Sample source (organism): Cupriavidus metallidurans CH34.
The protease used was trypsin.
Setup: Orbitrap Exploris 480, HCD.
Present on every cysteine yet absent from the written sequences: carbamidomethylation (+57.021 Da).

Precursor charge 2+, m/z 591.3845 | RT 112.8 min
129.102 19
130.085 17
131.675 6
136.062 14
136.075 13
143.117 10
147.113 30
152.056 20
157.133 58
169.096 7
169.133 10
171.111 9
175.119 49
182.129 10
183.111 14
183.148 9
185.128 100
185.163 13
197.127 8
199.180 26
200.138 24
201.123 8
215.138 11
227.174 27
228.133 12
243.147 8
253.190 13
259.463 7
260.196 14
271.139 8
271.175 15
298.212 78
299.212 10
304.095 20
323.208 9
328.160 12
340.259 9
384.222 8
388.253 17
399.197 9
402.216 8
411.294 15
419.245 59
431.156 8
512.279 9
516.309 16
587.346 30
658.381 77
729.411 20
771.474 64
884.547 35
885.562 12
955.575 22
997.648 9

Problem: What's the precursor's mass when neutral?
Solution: Multiplying (m/z − 1.00728) by 2 gives a neutral mass of 1180.754 Da.

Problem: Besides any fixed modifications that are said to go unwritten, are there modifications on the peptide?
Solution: None.

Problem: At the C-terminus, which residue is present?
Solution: K, that is, lysine.

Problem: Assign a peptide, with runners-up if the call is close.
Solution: ALLLLAAQGAIK
Conf.: near certain
Alternative assignments: none

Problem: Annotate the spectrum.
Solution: 147.113: y1, 260.196: y2, 388.253: y4, 516.309: y5, 587.346: y6, 658.381: y7, 771.474: y8, 884.547: y9, 997.648: y10, 185.128: b2, 298.212: b3, 411.294: b4, 129.102: y1-H2O, 130.085: y1-NH3, 157.133: a2, 199.180: internal LL-CO, 227.174: internal LL, 271.139: internal AAQ, 328.160: internal AAQG, 340.259: internal LLL, 384.222: internal LAAQ

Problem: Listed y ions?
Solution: y1, y2, y4, y5, y6, y7, y8, y9 and y10.

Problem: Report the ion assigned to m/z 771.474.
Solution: For m/z 771.474, the assignment is y8: the last 8 residues (LAAQGAIK), charge 1+.